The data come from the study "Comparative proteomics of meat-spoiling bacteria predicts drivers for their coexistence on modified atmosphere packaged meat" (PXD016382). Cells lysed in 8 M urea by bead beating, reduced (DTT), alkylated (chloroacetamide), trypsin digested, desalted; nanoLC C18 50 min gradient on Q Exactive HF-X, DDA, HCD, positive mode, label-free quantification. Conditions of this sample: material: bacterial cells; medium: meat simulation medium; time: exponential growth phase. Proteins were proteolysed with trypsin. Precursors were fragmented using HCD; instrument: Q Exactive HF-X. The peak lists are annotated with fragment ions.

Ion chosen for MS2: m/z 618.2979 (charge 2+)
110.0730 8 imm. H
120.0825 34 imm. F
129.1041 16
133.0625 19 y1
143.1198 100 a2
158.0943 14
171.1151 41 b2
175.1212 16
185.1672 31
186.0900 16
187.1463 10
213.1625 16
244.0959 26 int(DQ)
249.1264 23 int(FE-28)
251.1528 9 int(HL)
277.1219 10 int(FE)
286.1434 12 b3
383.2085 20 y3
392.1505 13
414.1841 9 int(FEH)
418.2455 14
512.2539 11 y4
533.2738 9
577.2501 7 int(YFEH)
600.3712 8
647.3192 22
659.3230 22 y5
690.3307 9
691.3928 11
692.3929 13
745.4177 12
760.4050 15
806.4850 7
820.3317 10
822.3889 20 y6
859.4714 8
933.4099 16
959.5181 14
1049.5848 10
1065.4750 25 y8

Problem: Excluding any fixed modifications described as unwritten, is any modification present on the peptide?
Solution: No, there is none to report.

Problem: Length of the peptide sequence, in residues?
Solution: 10 residues.

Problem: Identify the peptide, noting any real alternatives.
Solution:
1. AVDQYFEHLN, 0.99

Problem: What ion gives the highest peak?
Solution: m/z 143.1198 is assigned as a2, that is, the first 2 residues (AV), charge 1+, minus CO.

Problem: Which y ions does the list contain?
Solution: y1, y3, y4, y5, y6 and y8.

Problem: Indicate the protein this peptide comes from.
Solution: Holliday junction resolvase RecU (recU, A0AB35FYM4, Leuconostoc gelidum), residues 195 to 204 (not unique: other genes encoding it, 1).

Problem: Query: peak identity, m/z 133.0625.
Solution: The ion y1 gives the peak at m/z 133.0625; it corresponds to the last residue (N), charge 1+.